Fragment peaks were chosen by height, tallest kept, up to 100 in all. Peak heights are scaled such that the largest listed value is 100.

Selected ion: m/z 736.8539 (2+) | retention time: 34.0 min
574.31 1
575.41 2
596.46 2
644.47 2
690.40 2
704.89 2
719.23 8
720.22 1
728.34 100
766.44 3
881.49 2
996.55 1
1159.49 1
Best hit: QGKYDDAVNAYTK, secure
Modified residues: none | Chemical formula: C64H97N17O23 | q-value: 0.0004 | Neutral mass: 1471.693 Da
Ion assignments: y7 766.44, y8 +D 881.49, y9 +D 996.55, y11 2+ +KY 644.47, b5-H2O 574.31, b6-NH3 690.40

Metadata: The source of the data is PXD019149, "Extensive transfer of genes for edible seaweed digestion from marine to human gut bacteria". The sample analysed here came from Bacteroides thetaiotaomicron. Conditions of this sample: strain: 3731. Protease: trypsin. Data were collected with CID fragmentation on LTQ Orbitrap Classic. Fragment tolerance: 0.5 m/z.